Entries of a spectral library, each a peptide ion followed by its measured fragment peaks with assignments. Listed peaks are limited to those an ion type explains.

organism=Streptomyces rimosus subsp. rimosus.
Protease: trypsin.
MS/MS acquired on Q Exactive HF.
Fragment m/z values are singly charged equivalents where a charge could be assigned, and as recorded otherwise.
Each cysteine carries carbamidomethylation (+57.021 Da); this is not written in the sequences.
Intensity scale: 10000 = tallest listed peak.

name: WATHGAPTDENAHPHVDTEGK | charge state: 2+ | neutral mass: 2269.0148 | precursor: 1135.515
Mass|height|label
204.1350|658|y2
235.1196|560|internal-HP
266.1245|634|internal-HGA
367.1749|977|internal-ATHG
434.2246|1340|y4
468.2381|738|a4
478.2205|423|b4-H2O
496.2327|1211|b4
549.2559|1562|y5
553.2545|1462|b5
596.2958|982|a6
606.2761|856|b6-H2O
624.2896|5358|b6
648.3262|1122|y6
679.3041|676|internal-PHVDTE
864.4253|880|y8-H2O
882.4329|10000|y8
887.9095|449|y17++
937.4049|648|b9
956.4344|614|y18++
1001.4767|798|y9-H2O
1006.9682|666|y19++
1007.4612|1221|y19++ M+1
1019.4980|496|y9
1251.5374|401|b12
1371.5721|444|b13-NH3
1388.6025|5000|b13
1629.7402|723|y15-NH3
1646.7465|9790|y15
1717.7812|754|y16
1721.7611|438|b16
1774.8118|3808|y17
END
P(correct): 0.99

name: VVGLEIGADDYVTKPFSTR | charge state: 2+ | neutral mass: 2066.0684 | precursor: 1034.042
Mass|height|label
143.1188|417|internal-GL-CO
171.1134|767|internal-GL
171.1497|731|a2
175.1196|1097|y1
199.1445|867|b2
256.1662|2310|b3
270.1799|491|internal-VGL
300.1560|1397|internal-GLE
341.2562|925|a4
369.2516|522|b4
399.2259|1617|internal-VGLE
498.2941|1656|b5
607.3216|5574|y5
735.4202|1118|y6
836.4640|2145|y7
934.9786|910|y17++
1098.5988|2164|y9
1213.6277|1780|y10
1328.6526|2217|y11
1399.6918|1641|y12
1456.7111|10000|y13
1569.7950|5282|y14
1680.8243|662|y15-H2O
1698.8383|2410|y15
1968.0085|409|y18
END
P(correct): 0.99

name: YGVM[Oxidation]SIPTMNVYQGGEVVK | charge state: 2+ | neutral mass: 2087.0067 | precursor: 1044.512
Mass|height|label
147.1127|354|y1
221.0927|838|b2
246.1825|288|y2
304.1346|366|internal-GVM[Oxidation]
320.1619|1575|b3
348.1596|446|internal-M[Oxidation]SI
403.1983|1653|b4-CH4SO
467.1993|825|b4
490.2354|302|b5-CH4SO
536.2202|299|b5-H2O
554.2295|403|b5
588.3440|726|y6
649.3036|667|b6-H2O
716.4017|598|y7
876.4322|467|y16-NH3++
879.4613|1191|y8
1092.5735|530|y10
1223.6206|259|y11
1404.6879|258|y13-NH3
1421.7136|10000|y13
1621.8367|540|y15
END
P(correct): 0.99

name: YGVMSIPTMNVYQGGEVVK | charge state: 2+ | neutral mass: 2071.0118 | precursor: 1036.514
Mass|height|label
147.1133|152|y1
221.0923|624|b2
320.1611|1376|b3
444.1911|237|internal-PTMN
451.2048|201|b4
538.2321|238|b5
543.2606|537|internal-PTMNV
633.3058|194|b6-H2O
699.3695|304|y7-NH3
706.3226|227|internal-PTMNVY
716.3984|446|y7
879.4596|1003|y8
978.5351|178|y9
1077.4731|348|b10-NH3
1092.5690|508|y10
1176.5385|470|b11-NH3
1223.6124|352|y11
1324.6592|312|y12
1403.7009|197|y13-H2O
1404.6941|479|y13-NH3
1421.7115|10000|y13
1534.7972|430|y14
1621.8292|574|y15
END
P(correct): 0.99

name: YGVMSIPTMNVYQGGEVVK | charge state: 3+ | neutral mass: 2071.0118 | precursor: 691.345
Mass|height|label
147.1133|1959|y1
221.0921|2571|b2
246.1813|1265|y2
320.1609|2357|b3
343.1601|2152|internal-GGEV
444.1911|3596|internal-PTMN
543.2607|2368|internal-PTMNV
588.3400|5381|y6
633.3063|1015|b6-H2O
651.3270|965|b6
716.3968|2974|y7
879.4578|10000|y8
978.5234|903|y9
1092.5703|2598|y10
1223.6143|951|y11
1421.7137|1105|y13
END
P(correct): 0.99